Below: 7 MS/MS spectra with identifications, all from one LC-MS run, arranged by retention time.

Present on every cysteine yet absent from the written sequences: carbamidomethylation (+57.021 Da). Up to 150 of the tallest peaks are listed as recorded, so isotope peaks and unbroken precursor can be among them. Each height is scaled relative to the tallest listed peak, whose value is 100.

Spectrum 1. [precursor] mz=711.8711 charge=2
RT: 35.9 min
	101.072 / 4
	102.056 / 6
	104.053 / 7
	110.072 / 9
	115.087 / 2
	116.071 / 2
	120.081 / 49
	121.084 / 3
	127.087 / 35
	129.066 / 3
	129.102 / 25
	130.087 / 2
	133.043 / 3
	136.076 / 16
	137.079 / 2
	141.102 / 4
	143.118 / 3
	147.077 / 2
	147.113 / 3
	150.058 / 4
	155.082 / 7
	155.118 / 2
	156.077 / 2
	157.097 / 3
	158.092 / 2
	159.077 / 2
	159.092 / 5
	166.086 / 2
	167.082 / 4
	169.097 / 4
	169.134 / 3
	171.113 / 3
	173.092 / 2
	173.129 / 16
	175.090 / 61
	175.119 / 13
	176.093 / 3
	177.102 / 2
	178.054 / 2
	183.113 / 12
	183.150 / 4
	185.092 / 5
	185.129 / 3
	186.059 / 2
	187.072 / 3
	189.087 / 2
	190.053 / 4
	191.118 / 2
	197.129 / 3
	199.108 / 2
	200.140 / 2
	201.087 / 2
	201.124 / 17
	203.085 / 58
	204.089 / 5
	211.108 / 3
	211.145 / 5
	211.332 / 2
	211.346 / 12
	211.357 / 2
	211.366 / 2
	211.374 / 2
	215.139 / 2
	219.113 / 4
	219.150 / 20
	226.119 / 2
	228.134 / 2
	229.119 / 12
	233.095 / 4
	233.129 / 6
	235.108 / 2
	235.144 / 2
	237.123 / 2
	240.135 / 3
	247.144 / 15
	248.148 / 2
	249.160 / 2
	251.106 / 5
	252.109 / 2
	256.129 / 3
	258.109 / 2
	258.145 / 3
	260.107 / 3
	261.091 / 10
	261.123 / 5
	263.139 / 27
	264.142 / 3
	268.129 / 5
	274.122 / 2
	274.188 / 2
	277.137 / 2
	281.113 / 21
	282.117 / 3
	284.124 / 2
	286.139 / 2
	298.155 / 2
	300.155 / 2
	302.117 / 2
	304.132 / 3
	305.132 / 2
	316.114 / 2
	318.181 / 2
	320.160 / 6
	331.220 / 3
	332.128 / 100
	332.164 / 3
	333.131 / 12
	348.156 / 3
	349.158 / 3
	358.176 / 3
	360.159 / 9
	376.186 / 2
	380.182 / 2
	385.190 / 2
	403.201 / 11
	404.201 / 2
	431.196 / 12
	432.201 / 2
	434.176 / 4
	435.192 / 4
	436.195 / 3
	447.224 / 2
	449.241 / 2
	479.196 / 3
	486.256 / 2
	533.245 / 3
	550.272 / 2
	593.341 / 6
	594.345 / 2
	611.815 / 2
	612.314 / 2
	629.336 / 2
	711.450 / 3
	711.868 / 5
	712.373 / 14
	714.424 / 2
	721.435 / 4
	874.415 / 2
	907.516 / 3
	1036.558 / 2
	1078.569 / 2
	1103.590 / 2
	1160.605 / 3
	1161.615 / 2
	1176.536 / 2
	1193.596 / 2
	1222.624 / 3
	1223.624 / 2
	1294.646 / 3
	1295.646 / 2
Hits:
- SLGEEWKGYVVR, probability 0.85
Chemical formula: C65H99N17O19
Calculated mass: 1421.7303 Da
Precursor error: -1.9 ppm
Backbone bonds with an ion: 8 of 11
Precursor neutral mass: 1421.728 Da
Annotation: 102.056: Imm-E, 136.076: Imm-Y, 137.079: Imm-Y iso1, 158.092: y1-NH3, 159.092: Imm-W, 173.129: a2, 175.119: y1, 183.113: b2-H2O, 201.124: b2, 240.135: b3-H2O, 258.145: b3, 274.188: y2, 593.341: y5, 594.345: y5 iso1, 611.815: y10++, 612.314: y10++ iso1, 711.868: prec++, 721.435: y6, 907.516: y7, 1036.558: y8, 1222.624: y10, 1223.624: y10 iso1

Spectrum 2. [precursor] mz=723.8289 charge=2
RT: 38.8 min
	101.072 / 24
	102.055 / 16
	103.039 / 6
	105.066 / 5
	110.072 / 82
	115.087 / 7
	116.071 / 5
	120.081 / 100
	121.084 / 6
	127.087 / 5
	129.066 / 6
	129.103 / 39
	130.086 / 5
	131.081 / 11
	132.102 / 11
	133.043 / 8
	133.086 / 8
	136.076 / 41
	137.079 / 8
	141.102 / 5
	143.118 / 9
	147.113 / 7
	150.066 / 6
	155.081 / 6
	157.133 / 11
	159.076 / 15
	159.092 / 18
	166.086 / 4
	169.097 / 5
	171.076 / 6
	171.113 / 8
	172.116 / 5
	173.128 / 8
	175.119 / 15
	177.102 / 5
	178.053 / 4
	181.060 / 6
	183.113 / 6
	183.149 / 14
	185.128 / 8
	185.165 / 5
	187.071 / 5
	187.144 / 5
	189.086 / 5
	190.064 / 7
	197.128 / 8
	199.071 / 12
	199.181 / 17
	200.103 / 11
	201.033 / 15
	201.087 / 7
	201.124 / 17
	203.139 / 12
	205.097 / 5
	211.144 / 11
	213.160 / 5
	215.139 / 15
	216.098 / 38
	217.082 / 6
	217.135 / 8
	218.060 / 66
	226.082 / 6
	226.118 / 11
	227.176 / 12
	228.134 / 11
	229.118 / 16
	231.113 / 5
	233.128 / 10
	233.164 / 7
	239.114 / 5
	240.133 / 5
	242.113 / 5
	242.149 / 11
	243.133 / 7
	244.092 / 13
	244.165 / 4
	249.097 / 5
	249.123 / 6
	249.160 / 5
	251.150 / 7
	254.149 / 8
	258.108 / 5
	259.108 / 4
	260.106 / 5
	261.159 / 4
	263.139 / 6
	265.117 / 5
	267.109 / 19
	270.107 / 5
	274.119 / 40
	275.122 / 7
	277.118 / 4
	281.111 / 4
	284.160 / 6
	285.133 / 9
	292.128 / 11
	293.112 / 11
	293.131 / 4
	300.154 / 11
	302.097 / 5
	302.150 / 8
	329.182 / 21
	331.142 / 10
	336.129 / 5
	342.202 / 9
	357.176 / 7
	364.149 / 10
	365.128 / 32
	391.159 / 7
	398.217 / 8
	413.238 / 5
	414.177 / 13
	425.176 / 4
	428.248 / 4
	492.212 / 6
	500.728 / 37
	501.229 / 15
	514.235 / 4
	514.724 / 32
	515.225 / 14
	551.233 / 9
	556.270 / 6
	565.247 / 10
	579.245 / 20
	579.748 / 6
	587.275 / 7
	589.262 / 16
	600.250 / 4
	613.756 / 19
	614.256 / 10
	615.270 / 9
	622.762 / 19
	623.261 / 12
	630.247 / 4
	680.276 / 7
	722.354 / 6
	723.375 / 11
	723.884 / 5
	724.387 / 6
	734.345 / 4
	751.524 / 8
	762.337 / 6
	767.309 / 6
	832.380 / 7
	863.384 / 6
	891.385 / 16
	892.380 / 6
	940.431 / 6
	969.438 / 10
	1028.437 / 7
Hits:
- GCFLHFEHESAL, probability 0.99
Chemical formula: C65H91N17O19S
Calculated mass: 1445.6398 Da
Precursor error: +2.4 ppm
Backbone bonds with an ion: 10 of 11
Precursor neutral mass: 1445.643 Da
Annotation: 102.055: Imm-E, 110.072: Imm-H, 120.081: Imm-F, 121.084: Imm-F iso1, 132.102: y1, 133.043: Imm-C(cam), 185.128: y2-H2O, 190.064: a2, 203.139: y2, 218.060: b2, 365.128: b3, 398.217: int. FLH, 414.177: int. HFE, 425.176: int. HESA, 514.724: b8++, 515.225: b8++ iso1, 551.233: int. HFEH, 556.270: y5, 579.245: b9++, 579.748: b9++ iso1, 587.275: a5, 613.756: b10-H2O++, 614.256: b10-H2O++ iso1, 615.270: b5, 622.762: b10++, 623.261: b10++ iso1, 734.345: a6, 762.337: b6, 832.380: y7, 863.384: a7, 891.385: b7, 969.438: y8, 1028.437: b8

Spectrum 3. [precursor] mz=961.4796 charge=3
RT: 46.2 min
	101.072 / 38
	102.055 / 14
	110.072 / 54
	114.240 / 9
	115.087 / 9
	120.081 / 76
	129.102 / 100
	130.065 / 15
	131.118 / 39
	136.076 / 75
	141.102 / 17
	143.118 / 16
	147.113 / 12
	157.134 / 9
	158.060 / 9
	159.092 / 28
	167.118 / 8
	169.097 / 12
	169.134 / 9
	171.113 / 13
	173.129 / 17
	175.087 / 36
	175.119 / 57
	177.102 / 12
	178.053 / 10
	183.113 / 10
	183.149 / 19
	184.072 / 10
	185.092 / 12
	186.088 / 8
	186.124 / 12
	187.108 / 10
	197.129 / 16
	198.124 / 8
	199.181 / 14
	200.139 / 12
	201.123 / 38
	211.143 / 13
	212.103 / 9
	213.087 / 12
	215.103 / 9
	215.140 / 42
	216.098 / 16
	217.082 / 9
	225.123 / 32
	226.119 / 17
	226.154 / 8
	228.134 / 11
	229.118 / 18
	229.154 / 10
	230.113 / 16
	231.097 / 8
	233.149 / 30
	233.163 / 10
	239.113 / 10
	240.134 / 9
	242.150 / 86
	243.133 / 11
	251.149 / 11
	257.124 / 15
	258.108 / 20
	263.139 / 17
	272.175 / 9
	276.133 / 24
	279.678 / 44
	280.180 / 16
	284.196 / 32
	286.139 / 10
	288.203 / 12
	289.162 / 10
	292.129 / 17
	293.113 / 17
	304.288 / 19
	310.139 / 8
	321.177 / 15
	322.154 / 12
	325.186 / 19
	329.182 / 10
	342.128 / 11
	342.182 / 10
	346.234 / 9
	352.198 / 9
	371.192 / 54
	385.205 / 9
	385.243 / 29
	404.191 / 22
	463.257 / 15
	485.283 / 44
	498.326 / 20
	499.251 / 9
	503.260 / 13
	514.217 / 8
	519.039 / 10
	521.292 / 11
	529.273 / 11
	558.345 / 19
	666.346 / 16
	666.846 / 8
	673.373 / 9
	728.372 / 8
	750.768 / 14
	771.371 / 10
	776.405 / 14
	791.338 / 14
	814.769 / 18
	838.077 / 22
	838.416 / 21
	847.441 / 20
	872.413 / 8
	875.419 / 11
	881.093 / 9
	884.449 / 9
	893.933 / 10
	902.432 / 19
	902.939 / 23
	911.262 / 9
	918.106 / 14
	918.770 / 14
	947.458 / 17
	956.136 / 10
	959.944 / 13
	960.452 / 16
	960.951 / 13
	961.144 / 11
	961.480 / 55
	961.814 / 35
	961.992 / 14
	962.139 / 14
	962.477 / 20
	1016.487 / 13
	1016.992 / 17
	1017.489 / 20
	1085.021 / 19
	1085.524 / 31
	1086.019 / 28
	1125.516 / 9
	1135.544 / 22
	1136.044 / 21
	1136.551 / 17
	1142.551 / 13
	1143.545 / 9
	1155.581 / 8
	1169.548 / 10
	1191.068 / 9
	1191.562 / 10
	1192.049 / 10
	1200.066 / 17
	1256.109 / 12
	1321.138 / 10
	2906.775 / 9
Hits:
- LQELQTHLDEVEDELTVSEDNRLR with an M+1 precursor, probability 0.90
Chemical formula: C120H197N35O47
Calculated mass: 2880.4101 Da
Backbone bonds with an ion: 12 of 23
Precursor neutral mass: 2881.417 Da (M+1 peak)
Annotation: 101.072: Imm-Q, 102.055: Imm-E, 110.072: Imm-H, 175.119: y1, 225.123: b2-NH3, 242.150: b2, 279.678: y4++, 280.180: y4++ iso1, 288.203: y2, 352.198: int. THL, 371.192: b3, 499.251: int. QELQ, 558.345: y4, 666.346: y11++, 666.846: y11++ iso1, 673.373: y5, 872.413: y7-NH3, 893.933: y15-NH3++, 902.432: y15++, 902.939: y15++ iso1, 947.458: b16++, 961.144: prec+++, 961.480: prec+++ iso1, 961.814: prec+++ iso2, 1016.487: y17++, 1016.992: y17++ iso1, 1017.489: y17++ iso2, 1085.021: y18++, 1085.524: y18++ iso1, 1086.019: y18++ iso2, 1135.544: y19++, 1136.044: y19++ iso1, 1136.551: y19++ iso2, 1191.068: y20-NH3++, 1191.562: y20-NH3++ iso1, 1256.109: y21++

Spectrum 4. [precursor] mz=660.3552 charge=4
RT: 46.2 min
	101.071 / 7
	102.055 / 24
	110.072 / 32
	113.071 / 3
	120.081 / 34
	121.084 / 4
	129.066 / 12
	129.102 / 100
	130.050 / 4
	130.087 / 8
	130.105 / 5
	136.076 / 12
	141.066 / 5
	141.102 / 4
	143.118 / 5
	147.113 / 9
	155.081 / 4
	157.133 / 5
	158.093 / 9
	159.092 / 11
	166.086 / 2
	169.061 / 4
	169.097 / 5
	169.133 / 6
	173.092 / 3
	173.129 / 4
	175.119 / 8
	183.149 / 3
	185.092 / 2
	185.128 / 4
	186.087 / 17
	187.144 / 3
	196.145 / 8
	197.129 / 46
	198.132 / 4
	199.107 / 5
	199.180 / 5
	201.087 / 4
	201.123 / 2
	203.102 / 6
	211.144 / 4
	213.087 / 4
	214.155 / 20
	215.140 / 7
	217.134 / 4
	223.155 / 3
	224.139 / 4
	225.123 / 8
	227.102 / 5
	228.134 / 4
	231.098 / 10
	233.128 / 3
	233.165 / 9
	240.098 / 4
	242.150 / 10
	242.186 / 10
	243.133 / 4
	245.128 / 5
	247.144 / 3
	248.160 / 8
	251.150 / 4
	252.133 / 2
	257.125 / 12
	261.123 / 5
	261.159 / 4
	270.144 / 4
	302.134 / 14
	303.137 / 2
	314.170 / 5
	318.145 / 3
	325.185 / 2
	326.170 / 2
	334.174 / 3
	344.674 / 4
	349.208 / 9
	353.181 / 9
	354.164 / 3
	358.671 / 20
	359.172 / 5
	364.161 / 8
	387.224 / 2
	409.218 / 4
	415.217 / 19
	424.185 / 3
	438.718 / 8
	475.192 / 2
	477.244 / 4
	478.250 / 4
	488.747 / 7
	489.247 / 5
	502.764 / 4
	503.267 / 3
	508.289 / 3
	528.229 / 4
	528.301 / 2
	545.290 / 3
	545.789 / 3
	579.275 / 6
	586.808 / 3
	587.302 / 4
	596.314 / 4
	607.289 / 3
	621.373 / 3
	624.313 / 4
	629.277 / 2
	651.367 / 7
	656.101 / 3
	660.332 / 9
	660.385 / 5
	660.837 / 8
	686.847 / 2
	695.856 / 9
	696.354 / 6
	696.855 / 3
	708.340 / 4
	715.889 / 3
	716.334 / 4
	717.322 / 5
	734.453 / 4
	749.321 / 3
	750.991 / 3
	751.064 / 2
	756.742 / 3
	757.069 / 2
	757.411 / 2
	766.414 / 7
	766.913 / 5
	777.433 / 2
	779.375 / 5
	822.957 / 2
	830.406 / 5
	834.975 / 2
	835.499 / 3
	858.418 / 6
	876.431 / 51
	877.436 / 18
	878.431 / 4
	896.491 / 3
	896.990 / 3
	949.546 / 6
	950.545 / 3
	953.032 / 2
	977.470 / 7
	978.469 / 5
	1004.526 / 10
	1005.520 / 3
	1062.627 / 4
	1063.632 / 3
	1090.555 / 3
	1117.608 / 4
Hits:
- QIEPEHLFITEALIKPATEETTK, probability 0.99
Chemical formula: C119H192N28O39
Calculated mass: 2637.3901 Da
Precursor error: +0.6 ppm
Backbone bonds with an ion: 18 of 22
Organism: Macrostomum lignano
Precursor neutral mass: 2637.392 Da
Annotation: 101.071: a1, 102.055: Imm-E, 110.072: Imm-H, 120.081: Imm-F, 121.084: Imm-F iso1, 129.102: y1-H2O, 130.087: y1-NH3, 130.105: y1-H2O iso1, 141.102: int. PA-CO, 147.113: y1, 155.081: int. AT-H2O, 157.133: int. AL-CO, 169.097: int. PA, 173.092: int. AT, 185.092: int. TT-H2O, 185.128: int. AL, 187.144: int. IT-CO, 197.129: int. IT-H2O, 198.132: int. IT-H2O iso1, 199.107: int. EP-CO, 201.087: int. EA, 203.102: int. TT, 213.087: int. TE-H2O, 214.155: a2, 215.140: int. IT, 223.155: int. HL-CO, 224.139: b2-H2O, 225.123: b2-NH3, 227.102: int. EP, 231.098: int. TE, 233.165: int. LF-CO, 242.150: b2, 242.186: int. IK, 243.133: int. IE, 248.160: y2, 251.150: int. HL, 252.133: int. PAT-H2O, 261.159: int. LF, 270.144: int. PAT, 302.134: int. TEA, 303.137: int. TEA iso1, 314.170: int. EAL, 349.208: y3, 353.181: b3-H2O, 354.164: b3-NH3, 358.671: b6-H2O++, 359.172: b6-H2O++ iso1, 364.161: int. PEH, 415.217: b7-H2O++, 438.718: y8++, 477.244: int. PEHL, 478.250: y4, 488.747: b8-H2O++, 489.247: b8-H2O++ iso1, 502.764: y9++, 503.267: y9++ iso1, 528.229: int. PATEE, 545.290: b9-H2O++, 545.789: b9-H2O++ iso1, 579.275: b5-H2O, 607.289: y5, 624.313: int. PEHLF, 629.277: int. PATEET, 651.367: y12++, 656.101: prec-NH3++++, 695.856: b12-H2O++, 696.354: b12-H2O++ iso1, 696.855: b12-H2O++ iso2, 708.340: y6, 715.889: y13++, 716.334: b6-H2O, 717.322: b6-NH3, 756.742: y20+++, 766.414: y14++, 766.913: y14++ iso1, 779.375: y7, 822.957: y15++, 830.406: b7-NH3, 858.418: y8-H2O, 876.431: y8, 877.436: y8 iso1, 896.491: y16++, 896.990: y16++ iso1, 953.032: y17++, 977.470: b8-NH3, 978.469: b8-NH3 iso1, 1004.526: y9, 1005.520: y9 iso1, 1090.555: b9-NH3, 1117.608: y10

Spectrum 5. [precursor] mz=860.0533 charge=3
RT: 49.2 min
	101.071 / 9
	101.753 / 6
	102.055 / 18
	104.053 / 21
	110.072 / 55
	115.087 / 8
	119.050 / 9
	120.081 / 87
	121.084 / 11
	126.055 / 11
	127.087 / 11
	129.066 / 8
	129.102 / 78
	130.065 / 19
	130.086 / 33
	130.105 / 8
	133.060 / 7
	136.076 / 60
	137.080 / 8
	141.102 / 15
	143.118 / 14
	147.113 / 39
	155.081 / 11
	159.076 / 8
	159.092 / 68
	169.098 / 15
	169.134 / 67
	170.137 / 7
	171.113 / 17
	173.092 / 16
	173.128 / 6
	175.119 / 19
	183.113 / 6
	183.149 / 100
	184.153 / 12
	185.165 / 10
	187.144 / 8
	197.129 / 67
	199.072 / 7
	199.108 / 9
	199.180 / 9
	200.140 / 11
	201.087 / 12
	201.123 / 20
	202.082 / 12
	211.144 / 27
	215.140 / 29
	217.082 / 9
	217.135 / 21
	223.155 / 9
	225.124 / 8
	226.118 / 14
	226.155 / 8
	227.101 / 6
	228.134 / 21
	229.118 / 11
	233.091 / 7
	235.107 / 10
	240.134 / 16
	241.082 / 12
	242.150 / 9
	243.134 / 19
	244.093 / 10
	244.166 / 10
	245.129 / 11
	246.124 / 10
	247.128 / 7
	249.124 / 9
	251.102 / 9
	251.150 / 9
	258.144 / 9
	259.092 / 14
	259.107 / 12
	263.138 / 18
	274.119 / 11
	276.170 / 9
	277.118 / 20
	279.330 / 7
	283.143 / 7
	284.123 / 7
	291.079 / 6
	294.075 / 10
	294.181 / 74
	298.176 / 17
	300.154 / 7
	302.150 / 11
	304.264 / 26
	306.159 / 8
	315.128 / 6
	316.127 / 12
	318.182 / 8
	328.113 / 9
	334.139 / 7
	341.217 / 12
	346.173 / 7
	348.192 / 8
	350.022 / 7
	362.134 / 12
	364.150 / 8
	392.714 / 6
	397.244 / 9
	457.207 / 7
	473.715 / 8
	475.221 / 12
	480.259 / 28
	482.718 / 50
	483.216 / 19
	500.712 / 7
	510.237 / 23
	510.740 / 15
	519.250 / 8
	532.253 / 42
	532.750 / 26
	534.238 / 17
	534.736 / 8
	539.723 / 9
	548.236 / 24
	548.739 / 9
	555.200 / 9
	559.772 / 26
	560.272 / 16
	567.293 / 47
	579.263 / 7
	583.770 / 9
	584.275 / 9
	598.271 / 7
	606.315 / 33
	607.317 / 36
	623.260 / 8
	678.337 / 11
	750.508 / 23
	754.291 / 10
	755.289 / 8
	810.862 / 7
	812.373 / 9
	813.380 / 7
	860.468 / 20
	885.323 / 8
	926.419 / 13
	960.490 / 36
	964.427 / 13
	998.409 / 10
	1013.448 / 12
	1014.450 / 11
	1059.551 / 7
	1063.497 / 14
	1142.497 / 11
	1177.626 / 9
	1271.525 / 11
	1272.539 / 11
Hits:
- VPISGWHGDNMIEESNNMSWFK, probability 0.99
Chemical formula: C114H164N30O35S2
Calculated mass: 2577.1417 Da
Precursor error: -1.4 ppm
Backbone bonds with an ion: 12 of 21
Precursor neutral mass: 2577.138 Da
Annotation: 102.055: Imm-E, 104.053: Imm-M, 110.072: Imm-H, 120.081: Imm-F, 121.084: Imm-F iso1, 129.102: y1-H2O, 130.086: y1-NH3, 130.105: y1-H2O iso1, 147.113: y1, 159.092: Imm-W, 169.134: a2, 170.137: a2 iso1, 197.129: b2, 240.134: int. ISG-H2O, 258.144: int. ISG, 276.170: y2-H2O, 294.181: y2, 298.176: int. PIS, 316.127: int. SNN, 397.244: b4, 480.259: y3, 532.253: b10++, 532.750: b10++ iso1, 567.293: y4, 678.337: int. PISGWH, 812.373: y6, 813.380: y6 iso1, 926.419: y7, 1013.448: y8, 1014.450: y8 iso1, 1063.497: b10, 1142.497: y9, 1271.525: y10, 1272.539: y10 iso1

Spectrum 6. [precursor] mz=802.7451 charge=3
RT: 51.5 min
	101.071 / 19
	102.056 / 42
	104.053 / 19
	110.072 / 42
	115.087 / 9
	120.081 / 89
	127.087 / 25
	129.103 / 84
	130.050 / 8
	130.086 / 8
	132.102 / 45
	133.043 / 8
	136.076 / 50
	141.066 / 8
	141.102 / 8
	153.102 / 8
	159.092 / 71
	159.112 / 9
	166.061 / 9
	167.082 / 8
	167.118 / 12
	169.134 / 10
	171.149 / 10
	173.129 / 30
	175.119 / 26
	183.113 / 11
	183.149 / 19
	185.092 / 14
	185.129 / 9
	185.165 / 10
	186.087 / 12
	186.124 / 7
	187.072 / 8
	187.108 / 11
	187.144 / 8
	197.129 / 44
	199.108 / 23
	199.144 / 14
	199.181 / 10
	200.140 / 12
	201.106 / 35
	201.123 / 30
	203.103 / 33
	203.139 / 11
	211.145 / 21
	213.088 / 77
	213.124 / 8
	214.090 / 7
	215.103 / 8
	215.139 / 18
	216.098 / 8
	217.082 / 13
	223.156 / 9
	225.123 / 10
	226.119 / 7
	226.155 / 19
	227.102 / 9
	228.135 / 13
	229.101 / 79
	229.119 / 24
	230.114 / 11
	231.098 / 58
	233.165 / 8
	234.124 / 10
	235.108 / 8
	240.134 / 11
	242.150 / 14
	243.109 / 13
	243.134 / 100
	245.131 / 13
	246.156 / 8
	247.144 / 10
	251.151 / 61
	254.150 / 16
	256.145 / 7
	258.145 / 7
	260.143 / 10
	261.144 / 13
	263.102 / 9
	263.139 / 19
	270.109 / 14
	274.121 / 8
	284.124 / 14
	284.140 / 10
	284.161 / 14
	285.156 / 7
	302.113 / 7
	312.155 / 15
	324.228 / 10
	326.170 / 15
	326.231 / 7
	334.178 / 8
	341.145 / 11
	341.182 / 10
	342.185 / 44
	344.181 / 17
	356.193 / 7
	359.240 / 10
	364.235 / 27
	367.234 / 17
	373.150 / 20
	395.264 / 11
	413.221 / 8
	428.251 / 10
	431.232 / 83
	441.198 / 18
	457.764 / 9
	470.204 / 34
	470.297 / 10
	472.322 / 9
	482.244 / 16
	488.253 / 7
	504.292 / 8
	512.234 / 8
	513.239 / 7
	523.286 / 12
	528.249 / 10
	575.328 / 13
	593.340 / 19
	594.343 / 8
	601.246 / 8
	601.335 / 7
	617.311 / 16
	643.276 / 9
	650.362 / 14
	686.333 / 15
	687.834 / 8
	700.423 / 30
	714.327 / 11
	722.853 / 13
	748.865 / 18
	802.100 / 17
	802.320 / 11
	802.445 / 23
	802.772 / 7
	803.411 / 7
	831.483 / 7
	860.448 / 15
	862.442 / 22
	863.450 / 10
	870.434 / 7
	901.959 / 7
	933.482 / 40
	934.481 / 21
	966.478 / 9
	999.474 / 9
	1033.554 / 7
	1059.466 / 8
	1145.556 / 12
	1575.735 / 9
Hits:
- LHLGTAGPDAPDVEAMKVEITEL, probability 0.99
Chemical formula: C105H172N26O36S
Calculated mass: 2405.2148 Da
Precursor error: -0.6 ppm
Backbone bonds with an ion: 14 of 22
Organism: Macrostomum lignano
Precursor neutral mass: 2405.213 Da
Annotation: 102.056: Imm-E, 104.053: Imm-M, 110.072: Imm-H, 132.102: y1, 223.156: a2, 226.119: int. AGP, 230.114: int. GTA, 243.134: y2-H2O, 251.151: b2, 261.144: y2, 270.109: int. GPD, 284.124: int. PDA, 312.155: int. PDV, 341.145: int. AGPD, 344.181: y3-H2O, 364.235: b3, 441.198: int. PDVE, 470.297: int. KVEI, 488.253: int. MKVE, 504.292: b5-H2O, 512.234: int. PDVEA, 575.328: b6-H2O, 593.340: b6, 594.343: b6 iso1, 643.276: int. PDVEAM, 650.362: b7, 722.853: b15++, 831.483: y7, 862.442: b9, 863.450: b9 iso1, 870.434: y16-NH3++, 901.959: b18++, 933.482: b10, 934.481: b10 iso1, 966.478: b19++, 1033.554: y9, 1145.556: b12, 1575.735: b16

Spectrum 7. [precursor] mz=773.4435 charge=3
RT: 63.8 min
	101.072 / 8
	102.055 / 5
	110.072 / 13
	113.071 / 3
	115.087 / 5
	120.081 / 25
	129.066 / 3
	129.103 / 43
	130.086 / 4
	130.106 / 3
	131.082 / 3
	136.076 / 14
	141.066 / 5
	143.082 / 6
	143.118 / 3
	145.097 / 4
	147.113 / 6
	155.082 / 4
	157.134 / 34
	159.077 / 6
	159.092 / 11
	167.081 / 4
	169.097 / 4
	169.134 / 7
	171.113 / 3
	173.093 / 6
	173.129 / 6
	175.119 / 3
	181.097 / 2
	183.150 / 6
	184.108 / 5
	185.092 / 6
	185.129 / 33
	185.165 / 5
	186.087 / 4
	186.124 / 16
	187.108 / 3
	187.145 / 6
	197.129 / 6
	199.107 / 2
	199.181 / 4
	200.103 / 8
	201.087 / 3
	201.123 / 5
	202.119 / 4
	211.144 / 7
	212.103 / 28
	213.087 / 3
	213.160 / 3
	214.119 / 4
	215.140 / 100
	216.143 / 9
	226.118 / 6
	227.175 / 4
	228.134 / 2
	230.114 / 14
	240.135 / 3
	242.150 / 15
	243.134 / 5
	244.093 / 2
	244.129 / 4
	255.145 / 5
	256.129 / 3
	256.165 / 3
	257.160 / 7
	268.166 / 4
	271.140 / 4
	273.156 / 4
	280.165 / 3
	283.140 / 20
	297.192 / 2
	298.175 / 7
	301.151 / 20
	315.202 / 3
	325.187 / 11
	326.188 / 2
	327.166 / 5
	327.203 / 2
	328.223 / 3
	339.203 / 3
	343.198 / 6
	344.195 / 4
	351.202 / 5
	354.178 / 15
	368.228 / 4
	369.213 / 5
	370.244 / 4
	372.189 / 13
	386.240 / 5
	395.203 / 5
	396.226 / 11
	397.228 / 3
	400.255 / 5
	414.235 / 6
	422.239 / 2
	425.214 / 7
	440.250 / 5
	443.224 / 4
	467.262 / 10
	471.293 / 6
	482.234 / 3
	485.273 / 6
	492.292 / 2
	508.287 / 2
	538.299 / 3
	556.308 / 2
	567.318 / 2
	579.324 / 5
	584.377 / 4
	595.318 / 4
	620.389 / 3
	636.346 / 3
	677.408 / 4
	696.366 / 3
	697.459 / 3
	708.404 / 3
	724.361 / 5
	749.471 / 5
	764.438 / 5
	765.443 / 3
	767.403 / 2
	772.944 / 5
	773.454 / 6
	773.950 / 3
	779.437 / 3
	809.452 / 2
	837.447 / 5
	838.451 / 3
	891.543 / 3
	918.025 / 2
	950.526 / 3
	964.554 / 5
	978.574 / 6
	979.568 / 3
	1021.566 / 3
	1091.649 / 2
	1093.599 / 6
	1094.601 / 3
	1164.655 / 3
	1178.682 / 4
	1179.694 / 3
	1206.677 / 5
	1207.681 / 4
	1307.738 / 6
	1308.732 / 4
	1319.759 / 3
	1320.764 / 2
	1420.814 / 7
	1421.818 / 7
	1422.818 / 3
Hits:
- LAGTAAAQTLLESLSGHLLAGKPV, probability 0.99
Chemical formula: C103H176N28O32
Calculated mass: 2317.3005 Da
Precursor error: +3.5 ppm
Backbone bonds with an ion: 17 of 23
Precursor neutral mass: 2317.309 Da
Annotation: 101.072: Imm-Q, 102.055: Imm-E, 110.072: Imm-H, 157.134: a2, 185.129: b2, 197.129: y2-H2O, 212.103: int. AGT-H2O, 214.119: int. AAA, 215.140: y2, 216.143: y2 iso1, 226.118: int. TAA-H2O, 230.114: int. AGT, 242.150: b3, 244.129: int. TAA, 257.160: int. AGK, 271.140: int. AAQ, 283.140: int. AQT-H2O, 301.151: int. AQT, 315.202: a4, 325.187: b4-H2O, 326.188: b4-H2O iso1, 328.223: int. TLL, 343.198: b4, 370.244: int. LAGK, 372.189: int. AAQT, 386.240: a5, 395.203: int. LSGH, 396.226: b5-H2O, 397.228: b5-H2O iso1, 400.255: y4, 414.235: b5, 467.262: b6-H2O, 471.293: y5, 485.273: b6, 538.299: b7-H2O, 556.308: b7, 584.377: y6, 697.459: y7, 767.403: b9-H2O, 891.543: y9, 978.574: y10, 1091.649: y11, 1178.682: y12, 1179.694: y12 iso1, 1307.738: y13, 1308.732: y13 iso1, 1420.814: y14, 1421.818: y14 iso1, 1422.818: y14 iso2

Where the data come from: Sample: Macrostomum lignano. Sample conditions: strain: DV1. The digesting enzyme was trypsin. The instrument was Q Exactive, and the fragmentation method was HCD.